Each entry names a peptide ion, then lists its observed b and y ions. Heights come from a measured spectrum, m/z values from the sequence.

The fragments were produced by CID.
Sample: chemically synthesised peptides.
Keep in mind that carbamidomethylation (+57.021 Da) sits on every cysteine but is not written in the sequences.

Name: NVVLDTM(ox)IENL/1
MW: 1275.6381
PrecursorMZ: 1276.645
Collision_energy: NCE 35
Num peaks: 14
426.271 2 b4
488.271 1 y4
541.298 2 b5
635.307 7 y5
642.346 9 b6
736.355 18 y6
789.381 32 b7
851.382 13 y7
902.465 91 b8
964.466 42 y8
1031.508 100 b9
1063.534 31 y9
1145.551 80 b10
1162.602 3 y10

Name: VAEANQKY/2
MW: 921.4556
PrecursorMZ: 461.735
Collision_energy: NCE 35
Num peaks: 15
171.113 36 b2
182.081 36 y1
300.155 10 b3
310.176 8 y2
371.193 23 b4
376.682 10 y6(2+)
412.201 5 y7(2+)
438.235 21 y3
485.235 3 b5
552.278 23 y4
613.294 10 b6
623.315 38 y5
741.389 31 b7
752.357 100 y6
823.394 18 y7

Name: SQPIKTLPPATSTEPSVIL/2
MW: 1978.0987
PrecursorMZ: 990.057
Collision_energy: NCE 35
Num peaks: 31
426.235 2 b4
528.339 25 y5
554.330 9 b5
655.377 4 b6
657.382 3 y6
726.391 7 b14(2+)
758.429 3 y7
768.461 62 b7
774.917 4 b15(2+)
777.443 1 y15(2+)
818.433 5 b16(2+)
833.985 2 y16(2+)
845.461 8 y8
865.514 9 b8
867.967 47 b17(2+)
882.511 50 y17(2+)
924.509 100 b18(2+)
946.509 20 y9
962.567 29 b9
1017.546 2 y10
1033.604 8 b10
1114.599 10 y11
1134.652 11 b11
1211.652 98 y12
1221.684 5 b12
1322.731 4 b13
1324.736 5 y13
1425.784 1 y14
1451.774 36 b14
1553.879 2 y15
1764.015 2 y17

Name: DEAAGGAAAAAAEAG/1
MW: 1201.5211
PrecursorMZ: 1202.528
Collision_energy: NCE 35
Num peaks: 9
643.268 3 b8
714.305 7 b9
785.342 15 b10
816.385 1 y11
856.380 25 b11
887.422 2 y12
927.417 26 b12
1056.459 57 b13
1127.496 100 b14

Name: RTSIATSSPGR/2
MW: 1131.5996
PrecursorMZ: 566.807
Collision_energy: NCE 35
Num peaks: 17
175.119 18 y1
329.193 21 y3
338.175 4 y7(2+)
345.188 4 b3
416.225 11 y4
458.272 11 b4
503.257 14 y5
529.309 21 b5
604.305 18 y6
630.357 14 b6
675.342 29 y7
717.389 18 b7
788.426 18 y8
804.421 100 b8
875.458 32 y9
958.495 64 b10
976.506 82 y10

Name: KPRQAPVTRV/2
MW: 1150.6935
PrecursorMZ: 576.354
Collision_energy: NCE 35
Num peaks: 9
382.256 9 b3
439.764 9 b8(2+)
463.780 36 y8(2+)
510.315 9 b4
512.307 18 y9(2+)
517.815 100 b9(2+)
642.393 9 y6
770.452 23 y7
777.473 9 b7

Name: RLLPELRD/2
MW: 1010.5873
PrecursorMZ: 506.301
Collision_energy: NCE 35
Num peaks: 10
270.192 11 b2
383.277 15 b3
403.230 93 y3
439.782 32 b7(2+)
480.329 3 b4
609.372 100 b5
629.325 11 y5
722.456 11 b6
742.409 8 y6
855.493 9 y7

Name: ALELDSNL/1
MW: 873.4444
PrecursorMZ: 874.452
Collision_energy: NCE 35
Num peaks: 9
314.171 4 b3
427.255 10 b4
448.204 4 y4
542.282 26 b5
561.288 24 y5
629.314 43 b6
690.330 26 y6
743.357 100 b7
803.415 4 y7

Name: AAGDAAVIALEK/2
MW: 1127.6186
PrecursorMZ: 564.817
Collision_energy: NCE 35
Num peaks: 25
200.103 4 b3
276.155 18 y2
315.130 25 b4
336.718 3 y6(2+)
372.237 3 y7(2+)
386.167 35 b5
389.239 28 y3
407.755 4 y8(2+)
457.204 55 b6
460.277 63 y4
465.269 7 y9(2+)
493.779 28 y10(2+)
529.298 40 y11(2+)
556.273 87 b7
573.361 77 y5
669.357 41 b8
672.429 100 y6
740.394 25 b9
743.466 98 y7
814.503 56 y8
853.478 23 b10
929.530 13 y9
982.520 25 b11
986.552 86 y10
1057.589 2 y11

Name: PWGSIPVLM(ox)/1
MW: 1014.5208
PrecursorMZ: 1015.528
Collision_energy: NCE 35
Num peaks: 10
341.161 6 b3
428.193 3 b4
475.258 100 y4
541.277 13 b5
588.343 5 y5
638.330 1 b6
732.396 4 y7
737.398 10 b7
850.482 26 b8
918.475 2 y8